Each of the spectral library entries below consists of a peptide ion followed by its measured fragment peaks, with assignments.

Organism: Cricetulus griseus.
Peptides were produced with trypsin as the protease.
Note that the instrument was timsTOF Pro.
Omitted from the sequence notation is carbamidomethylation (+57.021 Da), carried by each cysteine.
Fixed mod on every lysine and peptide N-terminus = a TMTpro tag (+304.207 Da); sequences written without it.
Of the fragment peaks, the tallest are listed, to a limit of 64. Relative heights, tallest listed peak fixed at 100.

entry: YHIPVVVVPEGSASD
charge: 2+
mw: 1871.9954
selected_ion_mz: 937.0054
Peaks
110.07, 20 (immonium H)
144.07, 3
155.09, 5
159.08, 7
167.08, 6
169.13, 34
170.14, 4
197.13, 5
253.24, 20
255.25, 18
259.26, 34
267.29, 33
281.20, 6
283.19, 6
285.16, 4
289.12, 4
378.06, 5
442.22, 4
468.31, 6
475.08, 5
475.26, 5
487.59, 8
507.19, 6
507.30, 8
533.25, 5
545.02, 6
551.97, 4
556.84, 24 (b7++)
570.03, 7
592.88, 5
605.33, 10 (b2)
606.88, 16
612.59, 8
618.34, 6
644.24, 4 (y7-H2O)
648.54, 7
662.26, 61 (y7)
672.44, 5
674.42, 4
687.04, 4
690.43, 3 (a3)
695.31, 4
718.41, 44 (b3)
762.32, 3
782.42, 5
797.34, 7
826.97, 6 (b13++)
850.98, 7
852.49, 4
873.44, 5
894.51, 6
914.55, 13 (b5)
927.49, 4
929.02, 4
986.62, 12
1013.59, 5 (b6)
1032.47, 4
1112.68, 25 (b7)
1211.72, 11 (b8)
1213.76, 4
1497.69, 4
1509.84, 13
1872.02, 100
1875.98, 35
END
Confidence in the match: 99%

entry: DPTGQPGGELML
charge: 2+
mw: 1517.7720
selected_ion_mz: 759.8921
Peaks
101.07, 3 (immonium Q)
104.05, 4 (immonium M)
124.11, 3
137.07, 1
141.07, 2
155.08, 25
169.13, 8
172.11, 2
187.08, 2
209.10, 1
212.10, 6 (internal-PGG)
215.14, 2
225.14, 2
229.13, 2
253.23, 16
255.25, 23
259.26, 19
261.27, 30
263.14, 1 (y2)
265.28, 34
313.16, 2
329.18, 8
337.12, 1
339.09, 2
341.15, 18 (internal-PGGE)
348.26, 1
361.18, 3
379.17, 1
389.21, 1
394.22, 1
397.21, 2
402.24, 2
420.24, 13 (b1)
426.24, 5
451.20, 2
454.24, 4
487.14, 1
507.77, 2
509.27, 2
517.29, 3
578.25, 1
585.27, 5 (internal-PGGELM)
617.34, 2
618.34, 11 (b3)
631.33, 2
650.43, 1
675.36, 17 (b4)
692.39, 7
707.29, 2
716.37, 11 (y7)
724.33, 2
775.42, 14 (a5)
786.26, 1
802.41, 3
803.42, 100 (b5)
957.48, 3 (b7)
1016.53, 3
1033.57, 1
1125.56, 2 (b9-H2O)
1142.57, 1
1143.56, 15 (b9)
1255.64, 2
1258.64, 2
1500.76, 1
END
Confidence in the match: 99%